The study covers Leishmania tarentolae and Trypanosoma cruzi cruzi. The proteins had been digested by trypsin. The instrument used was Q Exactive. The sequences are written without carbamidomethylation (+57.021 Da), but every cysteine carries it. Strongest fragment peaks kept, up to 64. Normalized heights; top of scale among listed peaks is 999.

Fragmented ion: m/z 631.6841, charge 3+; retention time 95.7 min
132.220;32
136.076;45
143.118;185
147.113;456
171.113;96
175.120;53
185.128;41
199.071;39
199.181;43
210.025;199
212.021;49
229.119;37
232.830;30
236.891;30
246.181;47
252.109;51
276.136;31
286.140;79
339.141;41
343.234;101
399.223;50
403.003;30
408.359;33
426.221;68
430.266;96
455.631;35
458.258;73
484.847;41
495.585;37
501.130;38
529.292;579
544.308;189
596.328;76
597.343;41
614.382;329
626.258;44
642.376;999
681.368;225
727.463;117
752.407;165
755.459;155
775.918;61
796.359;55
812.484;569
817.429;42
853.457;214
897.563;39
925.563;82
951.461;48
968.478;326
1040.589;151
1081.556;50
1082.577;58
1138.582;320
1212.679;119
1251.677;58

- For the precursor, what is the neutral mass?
  It is 1892.030 Da, since (m/z − 1.00728) × 3 gives that value.

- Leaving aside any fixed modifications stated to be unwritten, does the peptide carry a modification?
  No modification to report.

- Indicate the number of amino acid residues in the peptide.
  18 residues.

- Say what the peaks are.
  143.118: int GI-CO
147.113: y1
171.113: int GI
185.128: int IA
229.119: int ID
246.181: y2
252.109: int HN
286.140: int GID
339.141: int HNS
343.234: y3
399.223: int IGID
430.266: y4
458.258: b4
529.292: b5
544.308: y5
614.382: a6
642.376: b6
681.368: y6
727.463: a7
752.407: y7
755.459: b7
775.918: b15(2+)
812.484: b8
853.457: y8
925.563: b9
951.461: y9-NH3
968.478: y9
1040.589: b10
1081.556: y10
1138.582: y11
1212.679: b12
1251.677: y12

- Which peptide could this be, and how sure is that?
  RMGIAIIGIDTAHNSPVK - 99%